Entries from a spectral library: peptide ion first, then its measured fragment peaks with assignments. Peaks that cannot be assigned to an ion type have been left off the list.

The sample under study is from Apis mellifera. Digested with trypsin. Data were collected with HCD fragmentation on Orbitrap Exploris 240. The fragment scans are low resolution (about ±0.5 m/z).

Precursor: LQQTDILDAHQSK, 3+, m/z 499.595
mz[147.30] = 6877 <y1>
mz[234.29] = 3906 <y2>
mz[242.23] = 7513 <b2>
mz[343.34] = 3483 <y6++>
mz[362.34] = 4726 <y3>
mz[455.26] = 3381 <b8-H2O++>
mz[456.28] = 6266 <y8++>
mz[570.37] = 7004 <y5>
mz[685.40] = 10000 <y6>
mz[686.35] = 4459 <y6 isotope>
mz[798.55] = 8034 <y7>
mz[799.49] = 3785 <y7 isotope>
ID confidence: 0.99